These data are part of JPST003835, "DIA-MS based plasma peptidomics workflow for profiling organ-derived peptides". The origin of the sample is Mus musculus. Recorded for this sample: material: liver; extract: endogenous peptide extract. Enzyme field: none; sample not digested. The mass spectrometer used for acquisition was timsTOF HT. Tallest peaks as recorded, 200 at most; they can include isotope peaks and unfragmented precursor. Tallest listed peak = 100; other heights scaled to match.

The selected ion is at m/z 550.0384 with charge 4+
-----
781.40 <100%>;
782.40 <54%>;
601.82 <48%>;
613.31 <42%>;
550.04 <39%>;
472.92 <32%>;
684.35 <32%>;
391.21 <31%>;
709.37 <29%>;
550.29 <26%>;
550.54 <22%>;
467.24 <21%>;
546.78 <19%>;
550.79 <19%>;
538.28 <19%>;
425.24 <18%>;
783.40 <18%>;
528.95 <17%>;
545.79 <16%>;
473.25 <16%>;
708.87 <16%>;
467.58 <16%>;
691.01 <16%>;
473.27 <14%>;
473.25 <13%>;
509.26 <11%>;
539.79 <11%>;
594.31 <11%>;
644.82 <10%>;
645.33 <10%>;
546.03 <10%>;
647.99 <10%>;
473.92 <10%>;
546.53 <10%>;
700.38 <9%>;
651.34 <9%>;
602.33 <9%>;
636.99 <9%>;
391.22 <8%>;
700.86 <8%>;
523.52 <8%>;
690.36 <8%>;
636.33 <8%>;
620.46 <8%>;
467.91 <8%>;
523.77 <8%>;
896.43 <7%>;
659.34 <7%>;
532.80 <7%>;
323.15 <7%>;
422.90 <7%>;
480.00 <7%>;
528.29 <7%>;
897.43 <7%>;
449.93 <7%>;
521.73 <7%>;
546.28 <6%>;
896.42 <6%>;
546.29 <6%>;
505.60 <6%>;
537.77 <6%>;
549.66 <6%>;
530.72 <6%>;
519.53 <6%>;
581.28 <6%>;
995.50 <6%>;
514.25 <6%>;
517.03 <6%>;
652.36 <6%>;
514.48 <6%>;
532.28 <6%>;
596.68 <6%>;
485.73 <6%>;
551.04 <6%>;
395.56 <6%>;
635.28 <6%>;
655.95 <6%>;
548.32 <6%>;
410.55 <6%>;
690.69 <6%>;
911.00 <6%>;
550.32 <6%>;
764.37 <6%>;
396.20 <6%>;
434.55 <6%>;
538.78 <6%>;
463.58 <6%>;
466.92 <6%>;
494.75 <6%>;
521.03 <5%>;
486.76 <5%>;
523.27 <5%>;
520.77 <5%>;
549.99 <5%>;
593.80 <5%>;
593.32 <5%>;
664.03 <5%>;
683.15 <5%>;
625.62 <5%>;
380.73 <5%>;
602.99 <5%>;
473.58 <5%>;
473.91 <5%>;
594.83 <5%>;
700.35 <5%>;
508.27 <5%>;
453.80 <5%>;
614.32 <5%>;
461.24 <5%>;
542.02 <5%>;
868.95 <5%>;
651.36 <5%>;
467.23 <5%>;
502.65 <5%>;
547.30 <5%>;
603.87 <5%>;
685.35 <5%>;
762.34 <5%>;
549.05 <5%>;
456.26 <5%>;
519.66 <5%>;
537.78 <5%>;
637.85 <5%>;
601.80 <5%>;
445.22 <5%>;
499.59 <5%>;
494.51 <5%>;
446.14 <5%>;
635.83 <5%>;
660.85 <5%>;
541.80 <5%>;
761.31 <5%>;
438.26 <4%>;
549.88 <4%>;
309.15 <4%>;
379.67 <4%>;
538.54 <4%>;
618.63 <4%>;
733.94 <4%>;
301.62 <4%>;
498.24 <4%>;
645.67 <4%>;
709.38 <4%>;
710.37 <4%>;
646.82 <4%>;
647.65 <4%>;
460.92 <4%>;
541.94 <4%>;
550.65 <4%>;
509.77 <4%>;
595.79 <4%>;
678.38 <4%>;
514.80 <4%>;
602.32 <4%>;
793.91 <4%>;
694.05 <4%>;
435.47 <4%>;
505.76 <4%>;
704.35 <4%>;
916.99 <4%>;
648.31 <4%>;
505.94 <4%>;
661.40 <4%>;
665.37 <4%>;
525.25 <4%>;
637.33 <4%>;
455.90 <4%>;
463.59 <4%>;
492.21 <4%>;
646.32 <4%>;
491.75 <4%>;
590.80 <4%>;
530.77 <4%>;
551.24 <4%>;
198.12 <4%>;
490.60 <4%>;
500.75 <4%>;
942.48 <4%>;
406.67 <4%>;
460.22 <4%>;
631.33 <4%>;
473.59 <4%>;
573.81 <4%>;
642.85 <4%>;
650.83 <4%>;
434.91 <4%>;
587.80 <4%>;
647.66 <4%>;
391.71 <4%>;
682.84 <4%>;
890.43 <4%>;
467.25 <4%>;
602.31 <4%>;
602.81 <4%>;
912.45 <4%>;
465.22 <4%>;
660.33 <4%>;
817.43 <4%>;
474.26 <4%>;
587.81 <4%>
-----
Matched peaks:
613.31 → y5
684.35 → y6
781.40 → y7
391.21 → y7^2
896.42 → y8
995.50 → y9
590.80 → y11^2
648.31 → y12^2
647.65 → y17^3
690.36 → y18^3
509.26 → b8^2
537.78 → b9^2
601.82 → b10^2
651.36 → b11^2
708.87 → b12^2
472.92 → b12^3
528.95 → b14^3
538.28 → y4-18
764.37 → y7-17
500.75 → b8-17^2
593.32 → b10-17^2
642.85 → b11-17^2
700.35 → b12-17^2
545.79 → prec-17^4
550.04 → prec^4
467.24 → int RYF
473.25 → b12^3 13C
473.58 → b12^3 13C2
473.59 → b12^3 13C2
473.91 → b12^3 13C3
546.03 → prec-17^4 13C
546.28 → prec-17^4 13C2
550.29 → prec^4 13C
550.54 → prec^4 13C2
550.79 → prec^4 13C3
602.33 → b10^2 13C
614.32 → y5 13C
685.35 → y6 13C
690.69 → y18^3 13C
782.40 → y7 13C
783.40 → y7 13C2
Call: KKNNRFNDGKVDPAGRYFA (confidence 90%)
Elemental formula: C97H149N31O28 | Calculated monoisotopic mass: 2196.1188 Da | Precursor error: +2.6 ppm | Share of listed intensity explained: 43% | Bond coverage: 10 of 18 | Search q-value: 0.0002 | Species: Mus musculus | Neutral mass: 2196.124 Da